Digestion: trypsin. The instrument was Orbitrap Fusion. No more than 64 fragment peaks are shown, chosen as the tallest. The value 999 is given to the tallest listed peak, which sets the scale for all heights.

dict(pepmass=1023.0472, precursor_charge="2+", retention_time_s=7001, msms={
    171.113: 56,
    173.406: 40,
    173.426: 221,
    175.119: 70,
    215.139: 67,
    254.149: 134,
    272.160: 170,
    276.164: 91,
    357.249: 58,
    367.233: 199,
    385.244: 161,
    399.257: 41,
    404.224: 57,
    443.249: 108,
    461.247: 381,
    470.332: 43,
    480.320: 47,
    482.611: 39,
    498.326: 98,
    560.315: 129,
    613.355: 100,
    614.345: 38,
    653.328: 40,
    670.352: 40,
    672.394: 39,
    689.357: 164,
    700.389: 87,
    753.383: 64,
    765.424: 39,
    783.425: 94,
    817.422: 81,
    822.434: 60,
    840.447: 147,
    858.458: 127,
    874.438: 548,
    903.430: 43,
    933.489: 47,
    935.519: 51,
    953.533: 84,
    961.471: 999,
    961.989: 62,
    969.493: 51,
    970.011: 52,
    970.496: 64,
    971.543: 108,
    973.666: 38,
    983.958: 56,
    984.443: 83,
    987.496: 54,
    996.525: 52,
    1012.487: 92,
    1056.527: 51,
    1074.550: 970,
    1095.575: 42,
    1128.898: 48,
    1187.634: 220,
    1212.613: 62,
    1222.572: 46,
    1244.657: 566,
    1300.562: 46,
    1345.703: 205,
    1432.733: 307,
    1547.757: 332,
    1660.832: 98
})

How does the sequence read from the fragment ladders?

The precursor at m/z 1023.0472, charge 2+, has a neutral mass of 2044.080 Da.

The y series is read from the C-terminus and starts from water plus a proton (19.018):
y1 175.119: +156.101 = R
y2 276.164: +101.045 = T
y3 404.224: +128.060 = Q
y4 461.247: +57.023 = G
y5 560.315: +99.068 = V
y6 689.357: +129.042 = E
y7 817.422: +128.065 = Q
y8 874.438: +57.016 = G
y9 961.471: +87.033 = S
y10 1074.550: +113.079 = L/I
y11 1187.634: +113.084 = L/I
y12 1244.657: +57.023 = G
y13 1345.703: +101.046 = T
y14 1432.733: +87.030 = S
y15 1547.757: +115.024 = D
y16 1660.832: +113.075 = L/I
Subtracting the last y ion from MH+: 384.26 = a gap of unknown composition

b series (read from the N-terminus; start 1.007, a proton):
b2 171.113: +170.106 = possibly A + V, or G + L/I (order not shown)
b3 272.160: +101.047 = T
b4 385.244: +113.084 = L/I
b5 498.326: +113.082 = L/I
b6 613.355: +115.029 = D
b7 700.389: +87.034 = S
b9 858.458: +158.069 = possibly A + S, or G + T (order not shown)
b10 971.543: +113.085 = L/I

Together the steps give [170.106]TLLDSTGLLSGQEVGQTR, with each open stretch written as its mass. L stands for leucine or isoleucine, which have the same mass.

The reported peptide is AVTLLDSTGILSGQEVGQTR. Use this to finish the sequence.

170.106: AV, 170.106 by calculation
The peptide's calculated mass is 2044.080 Da.

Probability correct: 99%
Identified fragments: 175.119 -> y1 | 276.164 -> y2 | 404.224 -> y3 | 461.247 -> y4 | 560.315 -> y5 | 689.357 -> y6 | 817.422 -> y7 | 874.438 -> y8 | 961.471 -> y9 | 1074.550 -> y10 | 1187.634 -> y11 | 1244.657 -> y12 | 1345.703 -> y13 | 1432.733 -> y14 | 1547.757 -> y15 | 1660.832 -> y16 | 171.113 -> b2 | 272.160 -> b3 | 385.244 -> b4 | 498.326 -> b5 | 613.355 -> b6 | 700.389 -> b7 | 858.458 -> b9 | 971.543 -> b10 | 254.149 -> b3-H2O | 367.233 -> b4-H2O | 480.320 -> b5-H2O | 783.425 -> b8-H2O | 840.447 -> b9-H2O | 953.533 -> b10-H2O | 357.249 -> a4 | 470.332 -> a5 | 672.394 -> a7 | 215.139 -> int(TL) | 443.249 -> int(TLLD)